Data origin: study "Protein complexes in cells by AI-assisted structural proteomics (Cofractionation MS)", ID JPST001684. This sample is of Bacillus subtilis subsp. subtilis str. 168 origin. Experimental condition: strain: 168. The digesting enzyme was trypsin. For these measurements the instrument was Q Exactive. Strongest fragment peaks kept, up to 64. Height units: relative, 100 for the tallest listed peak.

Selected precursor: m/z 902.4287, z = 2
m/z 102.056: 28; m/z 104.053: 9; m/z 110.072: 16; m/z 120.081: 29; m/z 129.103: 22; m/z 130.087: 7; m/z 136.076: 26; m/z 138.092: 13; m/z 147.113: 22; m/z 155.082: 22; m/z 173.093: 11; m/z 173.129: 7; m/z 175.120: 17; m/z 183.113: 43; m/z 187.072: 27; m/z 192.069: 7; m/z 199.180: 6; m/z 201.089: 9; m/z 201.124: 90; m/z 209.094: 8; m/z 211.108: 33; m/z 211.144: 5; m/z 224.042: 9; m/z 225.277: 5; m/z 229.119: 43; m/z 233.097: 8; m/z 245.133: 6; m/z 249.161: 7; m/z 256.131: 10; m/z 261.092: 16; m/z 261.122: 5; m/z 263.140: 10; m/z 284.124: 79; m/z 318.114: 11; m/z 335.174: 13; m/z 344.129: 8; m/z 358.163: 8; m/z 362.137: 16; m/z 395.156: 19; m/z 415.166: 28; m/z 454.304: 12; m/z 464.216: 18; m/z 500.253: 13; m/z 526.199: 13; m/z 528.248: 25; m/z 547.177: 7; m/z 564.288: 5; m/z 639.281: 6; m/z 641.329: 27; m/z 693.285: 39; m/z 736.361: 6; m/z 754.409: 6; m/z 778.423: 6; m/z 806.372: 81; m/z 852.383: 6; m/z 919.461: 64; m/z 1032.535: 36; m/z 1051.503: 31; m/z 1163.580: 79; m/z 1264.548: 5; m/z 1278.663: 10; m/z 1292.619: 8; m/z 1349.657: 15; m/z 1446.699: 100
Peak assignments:
m/z 1446.70: y13
m/z 201.12: a2
m/z 806.37: y7
m/z 284.12: internal EPG
m/z 1163.58: y10
m/z 919.46: y8
m/z 229.12: b2
m/z 693.29: y6
m/z 1032.54: y9
m/z 211.11: b2-H2O
m/z 102.06: a1
m/z 415.17: internal PGEM
m/z 187.07: internal GE
m/z 641.33: internal PGEMLI
m/z 528.25: internal PGEML
m/z 129.10: y1-H2O
m/z 155.08: internal PG
m/z 147.11: y1
m/z 464.22: y4
m/z 261.09: internal EM
m/z 1349.66: y12
m/z 335.17: y3
m/z 454.30: internal LIIN
m/z 318.11: internal GEM
m/z 104.05: immonium M
m/z 1292.62: y11
m/z 358.16: b3
m/z 233.10: internal EM-CO
m/z 130.09: y1-NH3
m/z 245.13: internal ML
m/z 261.12: y2-NH3
Proposed peptide: EVEPGEMLIINDEGMK
Probability: 99%
Modifications: none; Formula: C76H126N18O28S2; Precursor error: -0.1 ppm; Matched intensity: 71%; Bonds covered: 12 of 15